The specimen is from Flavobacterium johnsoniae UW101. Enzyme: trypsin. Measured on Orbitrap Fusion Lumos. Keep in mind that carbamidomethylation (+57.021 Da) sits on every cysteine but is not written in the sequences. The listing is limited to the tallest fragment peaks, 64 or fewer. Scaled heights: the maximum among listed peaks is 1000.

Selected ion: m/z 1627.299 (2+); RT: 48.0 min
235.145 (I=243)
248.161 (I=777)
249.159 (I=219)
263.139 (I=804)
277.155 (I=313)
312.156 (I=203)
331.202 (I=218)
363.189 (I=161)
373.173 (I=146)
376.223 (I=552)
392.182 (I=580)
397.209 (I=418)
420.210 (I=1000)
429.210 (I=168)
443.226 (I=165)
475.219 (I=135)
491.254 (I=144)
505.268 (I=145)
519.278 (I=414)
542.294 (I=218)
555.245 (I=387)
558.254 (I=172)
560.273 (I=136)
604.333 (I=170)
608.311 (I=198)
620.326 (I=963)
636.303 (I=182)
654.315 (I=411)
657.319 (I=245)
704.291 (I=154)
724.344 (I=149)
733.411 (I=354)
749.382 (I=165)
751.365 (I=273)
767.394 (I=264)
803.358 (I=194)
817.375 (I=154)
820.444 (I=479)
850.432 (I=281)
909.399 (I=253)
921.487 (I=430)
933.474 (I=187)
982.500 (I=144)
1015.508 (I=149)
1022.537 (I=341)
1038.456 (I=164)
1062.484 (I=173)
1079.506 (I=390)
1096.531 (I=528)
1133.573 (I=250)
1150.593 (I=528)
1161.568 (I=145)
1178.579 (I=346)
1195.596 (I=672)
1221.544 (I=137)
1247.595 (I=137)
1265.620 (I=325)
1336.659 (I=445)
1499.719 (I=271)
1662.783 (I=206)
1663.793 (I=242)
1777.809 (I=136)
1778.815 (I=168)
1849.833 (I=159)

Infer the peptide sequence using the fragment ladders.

Neutral precursor mass: 3252.583 Da, from m/z 1627.299 at charge 2+.

From the C-terminus, the y series, with water plus one proton (19.018) as its origin:
y2 248.161: +229.143 = a gap, perhaps K + T
y3 363.189: +115.028 = D
y4 420.210: +57.021 = G
y5 519.278: +99.068 = V
y6 620.326: +101.048 = T
y7 733.411: +113.085 = L/I
y8 820.444: +87.033 = S
y9 921.487: +101.043 = T
y10 1022.537: +101.050 = T
y11 1150.593: +128.056 = Q
y12 1265.620: +115.027 = D
y13 1336.659: +71.039 = A
y14 1499.719: +163.060 = Y
y15 1662.783: +163.064 = Y
y16 1777.809: +115.026 = D
MH+ minus the last y ion: 1475.78 = a gap that this step does not resolve

b ions in order from the N-terminus, measured from a proton (1.007):
b2 263.139: +262.132 = a gap, perhaps V + Y
b3 376.223: +113.084 = L/I
b5 654.315: +278.092 = a gap, perhaps D + Y, or F + M, or M + M(+15.99)
b6 767.394: +113.079 = L/I
b8 982.500: +215.106 = a gap, perhaps N + T, or Q + S
b9 1096.531: +114.031 = N
b10 1195.596: +99.065 = V

Across the two ladders, b 1195.596 to the complement of y 1777.809: 281.19 = a gap that this step does not resolve

Sequence with mass gaps: [262.132]L[278.092]L[215.106]NV[281.19]DYYADQTTSLTVGD[229.143]. L = Leu or Ile.

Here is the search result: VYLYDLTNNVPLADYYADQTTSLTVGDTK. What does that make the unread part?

262.132 = VY (calculated 262.132)
278.092 = YD (calculated 278.090)
215.106 = TN (calculated 215.091)
281.19 = PLA (calculated 281.174)
229.143 = TK (calculated 229.143)
Its calculated mass is 3252.571 Da, and the precursor gives 3252.583.

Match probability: 0.99
Fragment annotation: {"y4": 420.21, "y6": 620.33, "b2": 263.14, "y2": 248.16, "b10": 1195.60, "int. LYD": 392.18, "b3": 376.22, "y11": 1150.59, "b9": 1096.53, "y8": 820.44, "y13": 1336.66, "y9": 921.49, "int. PLAD": 397.21, "y5": 519.28, "b5": 654.32, "b9-NH3": 1079.51, "int. YLYD": 555.25, "y7": 733.41, "b10-NH3": 1178.58, "y10": 1022.54, "y12": 1265.62, "int. YL": 277.16, "b7-H2O": 850.43, "y14": 1499.72, "b6": 767.39, "y11-NH3": 1133.57, "a2": 235.15, "y15 M+1": 1663.79, "int. YL-CO": 249.16, "y15": 1662.78, "b5-H2O": 636.30, "y16 M+1": 1778.82, "int. TNNV": 429.21, "int. LTNN": 443.23, "b6-H2O": 749.38, "y3": 363.19, "int. TVGD": 373.17, "int. LYDL": 505.27, "b8": 982.50, "y12-H2O": 1247.60, "y16": 1777.81, "int. PLADY": 560.27}